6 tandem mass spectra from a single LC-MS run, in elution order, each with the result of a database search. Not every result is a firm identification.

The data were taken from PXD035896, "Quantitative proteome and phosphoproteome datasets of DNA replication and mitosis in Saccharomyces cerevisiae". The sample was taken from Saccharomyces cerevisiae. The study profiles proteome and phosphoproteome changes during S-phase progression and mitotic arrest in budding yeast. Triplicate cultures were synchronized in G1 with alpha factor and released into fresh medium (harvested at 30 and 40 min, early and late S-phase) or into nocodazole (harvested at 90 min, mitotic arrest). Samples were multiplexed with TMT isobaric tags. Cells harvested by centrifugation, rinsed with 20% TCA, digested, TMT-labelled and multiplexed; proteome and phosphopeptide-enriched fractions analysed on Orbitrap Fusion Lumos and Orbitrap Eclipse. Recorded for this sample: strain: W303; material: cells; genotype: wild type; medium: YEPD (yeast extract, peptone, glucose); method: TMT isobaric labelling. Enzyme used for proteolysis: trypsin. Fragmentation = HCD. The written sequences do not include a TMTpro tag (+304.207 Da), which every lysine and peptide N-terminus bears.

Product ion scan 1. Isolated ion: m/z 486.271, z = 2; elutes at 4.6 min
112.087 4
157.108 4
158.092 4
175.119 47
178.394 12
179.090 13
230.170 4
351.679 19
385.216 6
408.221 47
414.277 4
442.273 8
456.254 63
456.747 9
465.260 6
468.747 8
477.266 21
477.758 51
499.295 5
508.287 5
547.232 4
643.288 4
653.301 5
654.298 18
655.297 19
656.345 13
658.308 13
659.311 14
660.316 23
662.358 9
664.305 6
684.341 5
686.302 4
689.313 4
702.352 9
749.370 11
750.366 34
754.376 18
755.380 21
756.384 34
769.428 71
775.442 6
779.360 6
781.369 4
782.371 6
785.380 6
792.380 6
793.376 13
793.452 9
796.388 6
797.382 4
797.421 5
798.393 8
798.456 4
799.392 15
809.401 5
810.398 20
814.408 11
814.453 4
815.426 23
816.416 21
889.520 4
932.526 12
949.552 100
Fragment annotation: nothing assigned
Peptide: none found

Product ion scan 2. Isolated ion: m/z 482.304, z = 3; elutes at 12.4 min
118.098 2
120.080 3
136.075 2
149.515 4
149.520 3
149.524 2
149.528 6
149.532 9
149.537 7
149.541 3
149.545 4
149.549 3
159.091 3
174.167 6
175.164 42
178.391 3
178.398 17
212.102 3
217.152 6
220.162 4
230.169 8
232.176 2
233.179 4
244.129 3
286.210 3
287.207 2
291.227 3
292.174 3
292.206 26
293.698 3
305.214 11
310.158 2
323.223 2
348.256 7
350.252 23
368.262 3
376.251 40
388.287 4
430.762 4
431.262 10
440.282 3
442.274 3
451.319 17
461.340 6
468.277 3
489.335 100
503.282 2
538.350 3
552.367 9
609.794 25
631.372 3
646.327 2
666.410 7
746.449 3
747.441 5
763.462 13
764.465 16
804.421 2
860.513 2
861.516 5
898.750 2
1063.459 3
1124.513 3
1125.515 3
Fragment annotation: nothing assigned
Peptide: none found

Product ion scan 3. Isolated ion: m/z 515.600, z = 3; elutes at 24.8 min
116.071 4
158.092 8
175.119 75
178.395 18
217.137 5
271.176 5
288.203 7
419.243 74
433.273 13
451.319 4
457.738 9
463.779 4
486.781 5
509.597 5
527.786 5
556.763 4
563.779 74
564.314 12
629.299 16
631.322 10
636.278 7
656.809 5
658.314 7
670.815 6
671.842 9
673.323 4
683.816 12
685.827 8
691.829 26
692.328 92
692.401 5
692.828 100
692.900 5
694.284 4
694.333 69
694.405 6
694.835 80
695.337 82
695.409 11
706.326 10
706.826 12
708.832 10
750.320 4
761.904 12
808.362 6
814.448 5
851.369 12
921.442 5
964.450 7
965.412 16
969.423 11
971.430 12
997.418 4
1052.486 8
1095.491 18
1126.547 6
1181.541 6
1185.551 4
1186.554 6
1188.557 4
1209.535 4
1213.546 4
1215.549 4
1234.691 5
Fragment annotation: nothing assigned
Peptide: no confident match

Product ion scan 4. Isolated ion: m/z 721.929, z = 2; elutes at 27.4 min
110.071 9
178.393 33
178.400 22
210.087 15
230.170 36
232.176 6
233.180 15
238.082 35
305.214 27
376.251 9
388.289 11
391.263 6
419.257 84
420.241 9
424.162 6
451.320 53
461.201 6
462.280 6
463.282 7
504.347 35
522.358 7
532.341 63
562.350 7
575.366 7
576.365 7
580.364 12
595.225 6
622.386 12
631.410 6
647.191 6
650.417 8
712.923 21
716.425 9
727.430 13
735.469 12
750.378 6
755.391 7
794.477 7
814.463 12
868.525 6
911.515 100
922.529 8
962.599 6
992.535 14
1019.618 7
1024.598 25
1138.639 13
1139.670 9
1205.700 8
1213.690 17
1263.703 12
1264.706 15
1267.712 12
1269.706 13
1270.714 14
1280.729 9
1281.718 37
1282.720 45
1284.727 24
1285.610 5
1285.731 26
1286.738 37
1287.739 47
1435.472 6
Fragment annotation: 451.320 (y1), 580.364 (y2), 727.430 (y3), 814.463 (y4), 911.515 (y5), 1024.598 (y6), 419.257 (b1), 532.341 (b2), 716.425 (b4), 992.535 (b6), 562.350 (y2-18), 391.263 (a1), 504.347 (a2), 712.923 (parent-18^2+), 461.201 (internal PSFE), 305.214 (intact tag)
Peptide: NLPSFEK (prob. 95%)
Elemental formula: C54[13C]14H109N11[15N]4O18 | Cleavages seen: 6 of 6 | Organism: Saccharomyces cerevisiae

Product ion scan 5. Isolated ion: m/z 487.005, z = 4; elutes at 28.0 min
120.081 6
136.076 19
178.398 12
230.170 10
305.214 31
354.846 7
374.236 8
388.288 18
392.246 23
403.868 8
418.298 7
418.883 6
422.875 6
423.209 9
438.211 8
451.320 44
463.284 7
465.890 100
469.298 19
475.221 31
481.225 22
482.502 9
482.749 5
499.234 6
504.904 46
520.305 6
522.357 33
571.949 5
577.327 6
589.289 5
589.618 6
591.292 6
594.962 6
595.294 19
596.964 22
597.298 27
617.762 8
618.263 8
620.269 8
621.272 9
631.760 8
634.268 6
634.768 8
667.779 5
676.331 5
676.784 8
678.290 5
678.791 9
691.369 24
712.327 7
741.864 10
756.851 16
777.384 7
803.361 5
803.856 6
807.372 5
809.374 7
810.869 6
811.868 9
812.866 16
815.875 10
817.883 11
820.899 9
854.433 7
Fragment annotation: nothing assigned
Peptide: unassigned

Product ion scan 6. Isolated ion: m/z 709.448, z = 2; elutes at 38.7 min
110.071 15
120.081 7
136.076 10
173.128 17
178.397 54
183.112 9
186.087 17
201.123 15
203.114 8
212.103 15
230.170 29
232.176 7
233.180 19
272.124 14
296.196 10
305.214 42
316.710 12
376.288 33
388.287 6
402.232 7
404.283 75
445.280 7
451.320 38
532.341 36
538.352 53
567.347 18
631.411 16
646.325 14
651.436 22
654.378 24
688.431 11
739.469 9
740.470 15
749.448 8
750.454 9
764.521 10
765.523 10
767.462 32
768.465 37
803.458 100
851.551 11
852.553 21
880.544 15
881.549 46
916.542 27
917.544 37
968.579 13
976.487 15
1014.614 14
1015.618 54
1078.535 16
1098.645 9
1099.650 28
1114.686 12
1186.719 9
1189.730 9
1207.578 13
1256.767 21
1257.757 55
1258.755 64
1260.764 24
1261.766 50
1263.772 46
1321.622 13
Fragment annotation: 451.320 (y1), 538.352 (y2), 651.436 (y3), 764.521 (y4), 851.551 (y5), 1014.614 (y6), 404.283 (b1), 567.347 (b2), 654.378 (b3), 767.462 (b4), 880.544 (b5), 749.448 (b4-18), 376.288 (a1), 739.469 (a4), 852.553 (a5), 136.076 (immonium Y), 305.214 (intact tag)
Peptide: VYSLISK (prob. 95%)
Elemental formula: C54[13C]14H114N10[15N]4O17 | Cleavages seen: 6 of 6 | Organism: Saccharomyces cerevisiae